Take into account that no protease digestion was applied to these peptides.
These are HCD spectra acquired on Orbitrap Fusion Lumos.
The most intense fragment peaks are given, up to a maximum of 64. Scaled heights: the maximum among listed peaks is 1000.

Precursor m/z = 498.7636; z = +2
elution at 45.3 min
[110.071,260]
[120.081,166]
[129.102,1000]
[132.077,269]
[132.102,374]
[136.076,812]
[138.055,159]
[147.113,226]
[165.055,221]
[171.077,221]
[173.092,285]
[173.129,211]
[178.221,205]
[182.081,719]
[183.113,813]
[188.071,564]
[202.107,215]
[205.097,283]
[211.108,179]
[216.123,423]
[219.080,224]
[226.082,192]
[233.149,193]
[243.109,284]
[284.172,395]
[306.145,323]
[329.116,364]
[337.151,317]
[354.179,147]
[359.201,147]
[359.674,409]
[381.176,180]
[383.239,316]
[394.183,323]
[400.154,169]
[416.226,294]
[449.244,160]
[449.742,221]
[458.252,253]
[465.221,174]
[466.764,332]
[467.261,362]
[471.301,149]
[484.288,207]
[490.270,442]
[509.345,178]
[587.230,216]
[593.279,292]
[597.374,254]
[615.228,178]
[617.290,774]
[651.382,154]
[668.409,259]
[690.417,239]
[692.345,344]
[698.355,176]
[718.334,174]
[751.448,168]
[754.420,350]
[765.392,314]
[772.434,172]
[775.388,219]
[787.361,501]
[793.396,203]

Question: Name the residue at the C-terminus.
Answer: Tyrosine, symbol Y.

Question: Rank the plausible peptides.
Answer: NQKLIAM(ox)Y
Match probability: 0.99

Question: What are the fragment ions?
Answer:
m/z 136.076: Y immonium
m/z 182.081: y1
m/z 226.082: b2-NH3
m/z 243.109: b2
m/z 329.116: y2
m/z 354.179: b3-NH3
m/z 400.154: y3
m/z 466.764: precursor-CH4SO 2+
m/z 467.261: b4-NH3
m/z 484.288: b4
m/z 597.374: b5
m/z 651.382: b6-NH3
m/z 668.409: b6
m/z 690.417: y6-CH4SO
m/z 751.448: b7-CH4SO
m/z 754.420: y6

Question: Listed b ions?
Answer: b2, b4, b5 and b6.